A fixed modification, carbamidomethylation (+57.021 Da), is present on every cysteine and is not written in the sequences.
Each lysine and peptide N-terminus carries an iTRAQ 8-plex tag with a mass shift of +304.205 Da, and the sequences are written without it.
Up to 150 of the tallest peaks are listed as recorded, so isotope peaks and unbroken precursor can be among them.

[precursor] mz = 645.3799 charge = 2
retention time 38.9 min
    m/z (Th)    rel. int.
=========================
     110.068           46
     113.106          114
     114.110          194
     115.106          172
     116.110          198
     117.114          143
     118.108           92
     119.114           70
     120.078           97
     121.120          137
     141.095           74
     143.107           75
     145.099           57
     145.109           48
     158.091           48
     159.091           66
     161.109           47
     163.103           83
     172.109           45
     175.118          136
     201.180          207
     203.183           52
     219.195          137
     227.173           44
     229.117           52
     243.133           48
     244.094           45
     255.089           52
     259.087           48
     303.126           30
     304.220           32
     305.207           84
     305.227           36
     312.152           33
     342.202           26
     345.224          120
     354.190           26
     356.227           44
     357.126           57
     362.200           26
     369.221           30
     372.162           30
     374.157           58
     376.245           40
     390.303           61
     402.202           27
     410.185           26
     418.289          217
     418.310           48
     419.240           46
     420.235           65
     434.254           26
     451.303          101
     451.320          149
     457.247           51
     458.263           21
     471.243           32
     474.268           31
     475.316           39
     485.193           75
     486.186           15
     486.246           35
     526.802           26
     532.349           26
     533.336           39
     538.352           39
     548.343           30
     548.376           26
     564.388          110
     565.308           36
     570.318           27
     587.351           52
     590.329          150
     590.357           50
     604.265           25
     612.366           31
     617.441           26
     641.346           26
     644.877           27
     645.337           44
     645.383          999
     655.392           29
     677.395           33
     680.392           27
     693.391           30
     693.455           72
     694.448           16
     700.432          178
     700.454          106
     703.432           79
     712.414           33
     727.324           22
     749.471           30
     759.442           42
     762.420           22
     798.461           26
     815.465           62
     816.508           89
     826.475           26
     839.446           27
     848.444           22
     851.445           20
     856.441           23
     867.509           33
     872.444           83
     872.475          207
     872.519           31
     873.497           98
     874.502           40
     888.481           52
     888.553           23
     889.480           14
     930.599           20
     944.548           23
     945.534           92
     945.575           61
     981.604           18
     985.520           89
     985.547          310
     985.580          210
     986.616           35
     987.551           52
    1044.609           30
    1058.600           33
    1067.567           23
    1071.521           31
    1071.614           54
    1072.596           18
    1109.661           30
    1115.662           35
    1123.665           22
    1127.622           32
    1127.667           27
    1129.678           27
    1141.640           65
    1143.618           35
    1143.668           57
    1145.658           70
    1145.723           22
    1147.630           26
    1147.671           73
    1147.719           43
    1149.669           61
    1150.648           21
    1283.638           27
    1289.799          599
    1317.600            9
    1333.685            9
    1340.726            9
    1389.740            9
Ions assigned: 175.118 y1 | 345.224 y3 | 474.268 y4 | 587.351 y5 | 700.432 y6 | 815.465 y7 | 872.475 y8 | 418.289 b1 | 475.316 b2 | 703.432 b4 | 816.508 b5 | 945.575 b6 | 1044.609 b7 | 1115.662 b8 | 158.091 y1-NH3 | 457.247 y4-NH3 | 570.318 y5-NH3 | 342.202 y6-NH3^2 | 390.303 a1 | 471.243 DLLE internal | 113.106 reporter ion | 114.110 reporter ion | 115.106 reporter ion | 116.110 reporter ion | 117.114 reporter ion | 118.108 reporter ion | 119.114 reporter ion | 121.120 reporter ion
Best hit: LGDLLEVAR - 0.99
Modifications: only the fixed ones
Molecular formula: C50[13C]7H100N15[15N]O17
Error: -15.9 ppm
Share of listed intensity explained: 27%
Bond coverage: 8 of 8
Precursor neutral mass: 1288.745 Da
Order taken from the database: none

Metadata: Material from Arachis hypogaea was analysed. Experimental condition: run type: fraction series; material: shell; extract: high-pH reversed-phase peptide fraction; itraq channels: mixed treatment conditions. The peptides result from digestion with trypsin. Acquired on TripleTOF 5600.